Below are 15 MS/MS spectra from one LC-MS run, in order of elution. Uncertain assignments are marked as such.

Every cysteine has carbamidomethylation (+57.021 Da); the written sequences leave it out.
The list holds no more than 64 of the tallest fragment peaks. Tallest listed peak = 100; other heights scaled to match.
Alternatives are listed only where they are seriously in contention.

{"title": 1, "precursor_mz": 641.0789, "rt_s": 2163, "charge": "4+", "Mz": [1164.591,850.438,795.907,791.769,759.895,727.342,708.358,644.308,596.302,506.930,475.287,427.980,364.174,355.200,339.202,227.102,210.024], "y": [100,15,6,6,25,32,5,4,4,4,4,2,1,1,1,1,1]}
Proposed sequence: M(+15.99)PLQGTTVQAPEKPTQFTDTQVK (possible)
What each peak is:
ion	m/z
y4	475.287
y10	1164.591
y13++	759.895
y13+++	506.930
b6	644.308
y15-H2O++	850.438
b7-H2O	727.342
int. PE	227.102
int. PLQ	339.202
int. PEK	355.200

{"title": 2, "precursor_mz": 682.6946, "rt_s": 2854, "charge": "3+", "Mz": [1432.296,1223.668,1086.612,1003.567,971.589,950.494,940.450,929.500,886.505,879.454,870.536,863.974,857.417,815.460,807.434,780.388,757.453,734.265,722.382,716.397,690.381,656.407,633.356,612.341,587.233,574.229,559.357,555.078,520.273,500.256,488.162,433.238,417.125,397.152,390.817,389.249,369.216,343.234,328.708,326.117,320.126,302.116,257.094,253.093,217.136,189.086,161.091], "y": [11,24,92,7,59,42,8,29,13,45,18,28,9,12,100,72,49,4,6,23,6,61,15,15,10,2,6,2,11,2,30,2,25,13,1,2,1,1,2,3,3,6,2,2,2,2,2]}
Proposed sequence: TSMIGLGYHDTITPAVITR (confident)
What each peak is:
ion	m/z
y3	389.249
y5	559.357
y6	656.407
y6++	328.708
y7	757.453
y8	870.536
y9	971.589
y10	1086.612
y11	1223.668
y11++	612.341
y13++	722.382
y15++	807.434
y16++	863.974
y17++	929.500
b2	189.086
b3	320.126
b3-H2O	302.116
a2	161.091
int. HD	253.093

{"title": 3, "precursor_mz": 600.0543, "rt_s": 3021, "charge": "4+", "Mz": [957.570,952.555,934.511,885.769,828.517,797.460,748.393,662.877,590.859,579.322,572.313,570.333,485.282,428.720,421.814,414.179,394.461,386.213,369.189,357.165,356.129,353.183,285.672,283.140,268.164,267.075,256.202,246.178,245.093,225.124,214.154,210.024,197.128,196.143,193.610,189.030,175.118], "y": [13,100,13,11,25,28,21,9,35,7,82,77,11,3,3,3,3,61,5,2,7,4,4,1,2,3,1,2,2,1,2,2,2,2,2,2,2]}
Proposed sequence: SGTWWGGGLGDAGDKPVALSVPNR (probable)
What each peak is:
ion	m/z
y1	175.118
y3	386.213
y3++	193.610
y4	485.282
y5	572.313
y9	952.555
y15++	748.393
y3-NH3	369.189
b4-H2O	414.179
int. PV	197.128
int. PVA	268.164

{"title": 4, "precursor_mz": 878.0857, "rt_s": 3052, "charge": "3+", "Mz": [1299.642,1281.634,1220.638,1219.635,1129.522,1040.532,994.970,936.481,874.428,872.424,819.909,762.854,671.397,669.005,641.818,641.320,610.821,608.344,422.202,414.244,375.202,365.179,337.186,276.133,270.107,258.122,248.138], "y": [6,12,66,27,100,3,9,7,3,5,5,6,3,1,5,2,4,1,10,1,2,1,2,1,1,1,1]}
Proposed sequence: QFVPGDYSTLGADGFGFSDTRPAAR (probable)
What each peak is:
ion	m/z
y4	414.244
y6	671.397
y12	1281.634
y12++	641.320
y15++	762.854
y19++	994.970
y22++	1129.522
b2	276.133
b3	375.202
b2-H2O	258.122
a2	248.138
int. PGD	270.107

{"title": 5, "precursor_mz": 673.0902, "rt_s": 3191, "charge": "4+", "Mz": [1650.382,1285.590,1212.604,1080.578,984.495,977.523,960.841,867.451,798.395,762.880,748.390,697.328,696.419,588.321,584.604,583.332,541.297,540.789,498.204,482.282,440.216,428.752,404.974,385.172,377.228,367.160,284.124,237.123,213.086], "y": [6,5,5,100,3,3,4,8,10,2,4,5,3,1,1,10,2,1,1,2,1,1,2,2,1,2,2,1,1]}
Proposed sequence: WNDPAIVALNPDATMPDATITAVHR (probable)
What each peak is:
ion	m/z
y4	482.282
y5	583.332
y6	696.419
y10	1080.578
y10++	540.789
y15++	798.395
b6	697.328
int. DP	213.086
int. DPA	284.124
int. PDAT	385.172
int. LNPD	440.216

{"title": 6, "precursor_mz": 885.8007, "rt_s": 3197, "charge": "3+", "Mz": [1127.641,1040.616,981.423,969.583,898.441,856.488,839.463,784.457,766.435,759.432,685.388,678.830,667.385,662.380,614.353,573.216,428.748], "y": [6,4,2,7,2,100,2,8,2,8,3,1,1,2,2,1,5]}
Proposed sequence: LGSSGVLAVGDLGDDATSALPPSTTVVR (probable)
What each peak is:
ion	m/z
y6	662.380
y7	759.432
y8	856.488
y8++	428.748
y9	969.583
y10	1040.616
y11	1127.641
b7	614.353
b8	685.388
b9	784.457
y8-NH3	839.463
b8-H2O	667.385
b9-H2O	766.435

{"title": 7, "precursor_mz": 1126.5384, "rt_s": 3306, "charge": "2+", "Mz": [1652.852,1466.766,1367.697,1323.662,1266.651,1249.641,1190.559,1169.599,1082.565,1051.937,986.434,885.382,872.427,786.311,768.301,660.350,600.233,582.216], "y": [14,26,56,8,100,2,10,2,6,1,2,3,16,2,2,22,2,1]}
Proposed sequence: TDYGYWVTPSPIPDGPMTVR (probable)
What each peak is:
ion	m/z
y6	660.350
y8	872.427
y10	1082.565
y11	1169.599
y12	1266.651
y13	1367.697
y14	1466.766
y15	1652.852
b5	600.233
b6	786.311
b7	885.382
b8	986.434
y12-NH3	1249.641
b5-H2O	582.216
b6-H2O	768.301

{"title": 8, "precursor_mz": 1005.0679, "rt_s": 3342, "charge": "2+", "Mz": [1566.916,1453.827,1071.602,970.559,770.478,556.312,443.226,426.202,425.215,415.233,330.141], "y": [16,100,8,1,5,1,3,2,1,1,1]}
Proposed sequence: SNAGIIPATITEAGPIGLVSK (probable)
What each peak is:
ion	m/z
y8	770.478
y10	970.559
y11	1071.602
y15	1453.827
y16	1566.916
b4	330.141
b5	443.226
b6	556.312
b5-H2O	425.215
b5-NH3	426.202
a5	415.233

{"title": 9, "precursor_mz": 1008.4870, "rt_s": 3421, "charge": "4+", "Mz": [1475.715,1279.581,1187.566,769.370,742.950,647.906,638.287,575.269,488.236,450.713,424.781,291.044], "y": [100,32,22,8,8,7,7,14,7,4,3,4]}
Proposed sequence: FAPSLEGVAPVHIYEAM(+15.99)VTGPQNMPVFNDTNISPEDK (unlikely) or FAPSLEGVAPVHIYEAMVTGPQNM(+15.99)PVFNDTNISPEDK (unlikely)
The doubt is over which residue is modified.
What each peak is (top candidate):
ion	m/z
y4	488.236
y5	575.269
y11	1279.581
y13	1475.715

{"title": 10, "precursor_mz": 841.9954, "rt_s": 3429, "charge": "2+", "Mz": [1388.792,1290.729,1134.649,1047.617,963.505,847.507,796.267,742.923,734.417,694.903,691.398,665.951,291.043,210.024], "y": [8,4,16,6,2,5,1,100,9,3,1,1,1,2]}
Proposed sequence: VVPPGVSSLLPVYISR (probable)
What each peak is:
ion	m/z
y6	734.417
y7	847.507
y9	1047.617
y10	1134.649
y12	1290.729
y14++	742.923

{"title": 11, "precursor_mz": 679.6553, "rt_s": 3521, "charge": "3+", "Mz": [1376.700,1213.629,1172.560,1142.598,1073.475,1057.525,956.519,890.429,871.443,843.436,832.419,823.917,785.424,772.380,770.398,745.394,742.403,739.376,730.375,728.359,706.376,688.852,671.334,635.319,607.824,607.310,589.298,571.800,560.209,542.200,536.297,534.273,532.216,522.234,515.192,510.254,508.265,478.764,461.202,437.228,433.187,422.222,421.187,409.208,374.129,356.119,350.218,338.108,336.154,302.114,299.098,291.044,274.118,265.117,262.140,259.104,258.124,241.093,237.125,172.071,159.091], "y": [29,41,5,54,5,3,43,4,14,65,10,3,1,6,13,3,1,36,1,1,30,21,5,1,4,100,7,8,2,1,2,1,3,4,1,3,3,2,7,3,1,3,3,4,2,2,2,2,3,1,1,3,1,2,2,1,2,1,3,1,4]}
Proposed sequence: GGGSDWTYAWIHVPTFDK (confident)
What each peak is:
ion	m/z
y2	262.140
y3	409.208
y4	510.254
y5	607.310
y6	706.376
y7	843.436
y7++	422.222
y8	956.519
y8++	478.764
y9	1142.598
y9++	571.800
y10	1213.629
y11	1376.700
y11++	688.852
y12++	739.376
y13++	832.419
b3	172.071
b4	259.104
b5	374.129
b6	560.209
y5-H2O	589.298
y12-H2O++	730.375
b4-H2O	241.093
b5-H2O	356.119
b6-H2O	542.200
a6	532.216
int. TY-CO	237.125
int. AW	258.124
int. TY	265.117
int. DW-CO	274.118
int. DW	302.114
int. TYA	336.154
int. IHV	350.218
int. YAW	421.187
int. WIH	437.228
int. PTFD	461.202
int. AWIH	508.265
int. WTYA	522.234
int. YAWI	534.273
int. WIHV	536.297
imm. W	159.091

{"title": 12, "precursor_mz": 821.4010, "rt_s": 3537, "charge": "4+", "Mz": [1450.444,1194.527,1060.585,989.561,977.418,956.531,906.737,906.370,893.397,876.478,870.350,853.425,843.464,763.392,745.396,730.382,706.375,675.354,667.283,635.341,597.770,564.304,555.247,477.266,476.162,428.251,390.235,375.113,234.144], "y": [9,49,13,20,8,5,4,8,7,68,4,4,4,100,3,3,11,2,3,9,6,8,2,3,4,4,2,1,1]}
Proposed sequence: DSGDTTTDIASQSATSLIADGNTAIIGAASSGVSK (probable)
What each peak is:
ion	m/z
y2	234.144
y4	390.235
y5	477.266
y6	564.304
y7	635.341
y8	706.375
y9	763.392
y10	876.478
y11	989.561
y12	1060.585
b4	375.113
b5	476.162
b9	906.370
b10	977.418
y9-H2O	745.396

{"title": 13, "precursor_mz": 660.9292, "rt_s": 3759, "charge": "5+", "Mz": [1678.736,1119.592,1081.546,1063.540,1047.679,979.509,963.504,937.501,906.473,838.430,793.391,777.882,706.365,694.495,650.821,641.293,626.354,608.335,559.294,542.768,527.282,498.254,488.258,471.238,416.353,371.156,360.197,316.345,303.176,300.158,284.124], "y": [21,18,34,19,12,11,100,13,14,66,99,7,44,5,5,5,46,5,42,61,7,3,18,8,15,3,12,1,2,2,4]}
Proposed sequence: TPTVQVPDVSGMSPADAQSAIEGVGLSFAQGGAR (probable)
What each peak is:
ion	m/z
y3	303.176
y4	360.197
y5	488.258
y6	559.294
y7	706.365
y8	793.391
y9	906.473
y10	963.504
y12	1119.592
b3	300.158
b5	527.282
b6	626.354
b8	838.430
b9	937.501
b11	1081.546
y5-NH3	471.238
b6-H2O	608.335
b11-H2O	1063.540
int. PAD	284.124
int. SPAD	371.156

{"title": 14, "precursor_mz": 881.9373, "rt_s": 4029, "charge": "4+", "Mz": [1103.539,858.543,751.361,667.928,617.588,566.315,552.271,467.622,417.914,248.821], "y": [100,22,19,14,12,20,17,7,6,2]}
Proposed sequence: AALGIPAEAPNIEGYLFPATYDFPPGTSATDMVK (possible)
What each peak is:
ion	m/z
y7	751.361
y11	1103.539
y11++	552.271

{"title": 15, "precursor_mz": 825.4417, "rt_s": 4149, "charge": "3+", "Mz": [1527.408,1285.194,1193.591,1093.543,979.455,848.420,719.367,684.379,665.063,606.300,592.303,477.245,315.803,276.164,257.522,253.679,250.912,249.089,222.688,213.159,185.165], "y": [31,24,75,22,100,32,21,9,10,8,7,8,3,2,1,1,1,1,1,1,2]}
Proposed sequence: IVTAITGLDAQVVTLMEIENSTR (probable)
What each peak is:
ion	m/z
y2	276.164
y4	477.245
y6	719.367
y7	848.420
y8	979.455
y10	1193.591
b2	213.159
a2	185.165

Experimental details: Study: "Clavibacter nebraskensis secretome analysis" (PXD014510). The sample analysed here came from Clavibacter nebraskensis NCPPB 2581. Secretomes of a highly aggressive and a weakly aggressive Clavibacter nebraskensis strain were compared after growth in host (corn) and non-host (tomato) xylem sap. The design crosses two strains with two xylem sap media, with biological replicates, analysed by bottom-up proteomics. Sample details: material: bacterial secretome; strain: DOAB232 (weakly aggressive); medium: tomato xylem sap (non-host). The protease here was trypsin. Spectra from Q Exactive.